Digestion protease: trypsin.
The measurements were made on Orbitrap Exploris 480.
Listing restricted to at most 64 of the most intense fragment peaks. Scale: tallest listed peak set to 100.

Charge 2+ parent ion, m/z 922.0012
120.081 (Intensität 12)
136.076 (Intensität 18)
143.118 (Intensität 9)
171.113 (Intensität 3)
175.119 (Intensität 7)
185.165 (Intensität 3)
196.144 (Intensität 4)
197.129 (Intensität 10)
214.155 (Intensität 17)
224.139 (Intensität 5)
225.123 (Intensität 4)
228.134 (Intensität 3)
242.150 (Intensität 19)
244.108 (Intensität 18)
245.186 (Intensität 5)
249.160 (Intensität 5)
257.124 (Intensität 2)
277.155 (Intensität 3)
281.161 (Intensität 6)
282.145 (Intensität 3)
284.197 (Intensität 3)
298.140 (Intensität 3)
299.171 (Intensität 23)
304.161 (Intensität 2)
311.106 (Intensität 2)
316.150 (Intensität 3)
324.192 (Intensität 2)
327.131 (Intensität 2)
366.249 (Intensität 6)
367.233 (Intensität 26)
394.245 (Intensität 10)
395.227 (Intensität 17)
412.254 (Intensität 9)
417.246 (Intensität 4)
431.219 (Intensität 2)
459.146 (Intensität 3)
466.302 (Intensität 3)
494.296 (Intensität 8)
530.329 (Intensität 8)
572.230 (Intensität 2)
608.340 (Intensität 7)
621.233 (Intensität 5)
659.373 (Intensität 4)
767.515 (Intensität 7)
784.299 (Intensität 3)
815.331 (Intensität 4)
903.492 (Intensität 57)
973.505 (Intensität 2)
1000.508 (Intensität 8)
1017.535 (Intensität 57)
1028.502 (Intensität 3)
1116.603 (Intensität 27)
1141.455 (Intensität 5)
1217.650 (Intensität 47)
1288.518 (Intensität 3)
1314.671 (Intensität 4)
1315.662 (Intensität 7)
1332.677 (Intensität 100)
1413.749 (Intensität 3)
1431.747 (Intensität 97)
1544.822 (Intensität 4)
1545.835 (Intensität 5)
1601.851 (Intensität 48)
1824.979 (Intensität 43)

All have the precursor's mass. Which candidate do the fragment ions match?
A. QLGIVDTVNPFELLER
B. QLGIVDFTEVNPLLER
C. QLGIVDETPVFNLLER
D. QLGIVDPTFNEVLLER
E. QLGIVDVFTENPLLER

Option A. Looking at matched b and y ions, we get 16 for A, 12 for B, 12 for C, 12 for D and 12 for E.

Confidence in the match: 99%
Labelled peaks: 120.081: imm F | 143.118: internal-LG-CO | 171.113: internal-LG | 175.119: y1 | 214.155: a2 | 224.139: b2-H2O | 225.123: b2-NH3 | 242.150: b2 | 281.161: b3-H2O | 282.145: b3-NH3 | 284.197: internal-LGI | 298.140: internal-VDT-H2O | 299.171: b3 | 304.161: y2 | 316.150: internal-VDT | 394.245: b4-H2O | 395.227: b4-NH3 | 412.254: b4 | 417.246: y3 | 494.296: b5-NH3 | 530.329: y4 | 608.340: b6-H2O | 659.373: y5 | 903.492: y7 | 1000.508: y8-NH3 | 1017.535: y8 | 1116.603: y9 | 1217.650: y10 | 1314.671: y11-H2O | 1315.662: y11-NH3 | 1332.677: y11 | 1431.747: y12 | 1544.822: y13 | 1545.835: y13 isotope | 1601.851: y14